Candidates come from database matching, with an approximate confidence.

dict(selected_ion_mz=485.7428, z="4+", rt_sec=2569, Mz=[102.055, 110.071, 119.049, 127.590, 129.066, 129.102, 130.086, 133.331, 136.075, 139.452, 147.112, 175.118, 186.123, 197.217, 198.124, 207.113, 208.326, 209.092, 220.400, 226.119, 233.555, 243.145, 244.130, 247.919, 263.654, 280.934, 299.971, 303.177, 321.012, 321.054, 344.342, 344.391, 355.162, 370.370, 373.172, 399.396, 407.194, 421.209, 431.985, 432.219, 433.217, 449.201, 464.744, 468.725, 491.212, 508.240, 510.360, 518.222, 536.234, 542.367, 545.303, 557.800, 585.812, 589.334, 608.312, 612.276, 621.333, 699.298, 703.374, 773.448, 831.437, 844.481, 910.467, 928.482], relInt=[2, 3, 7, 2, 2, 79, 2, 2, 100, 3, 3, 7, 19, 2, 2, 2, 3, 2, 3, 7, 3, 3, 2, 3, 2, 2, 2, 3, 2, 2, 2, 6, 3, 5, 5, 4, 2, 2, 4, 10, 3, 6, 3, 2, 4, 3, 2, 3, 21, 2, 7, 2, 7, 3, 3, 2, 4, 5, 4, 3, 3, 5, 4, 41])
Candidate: DKEYYAGGKPQGTIEQR (secure, 99%)
Formula: C84H130N24O29
Monoisotopic mass: 1938.9436 Da
Error: -0.8 ppm
Matched intensity: 59%
Bonds covered: 12 of 16
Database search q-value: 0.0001
Protein match: Primer terminal protein (3, P03681)
Protein positions: 114-130
Order taken from the database: D1-K2, G7-K9, G12-T13
Fragment assignments: 136.075 (imm(Y)), 928.482 (y8), 536.234 (b4), 186.123 (int. GK), 432.219 (y3), 226.119 (b2-H2O), 545.303 (y4), 175.118 (y1), 585.812 (y11^2), 699.298 (b5), 373.172 (b3), 621.333 (y12^2), 910.467 (y8-H2O), 703.374 (y6), 243.145 (int. GGK), 508.240 (a4), 464.744 (y8^2), 518.222 (b4-H2O), 303.177 (y2), 355.162 (b3-H2O), 831.437 (y7), 129.066 (int. AG), 421.209 (int. KEY), 244.130 (b2), 102.055 (imm(E))

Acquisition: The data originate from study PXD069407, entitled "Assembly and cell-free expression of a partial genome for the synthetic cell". Conditions of this sample: material: cell-free expression reaction (PURE system); time: 16 h at 37 °C; extract: tryptic digest. The enzyme used for digestion was trypsin. Instrument used: Q Exactive.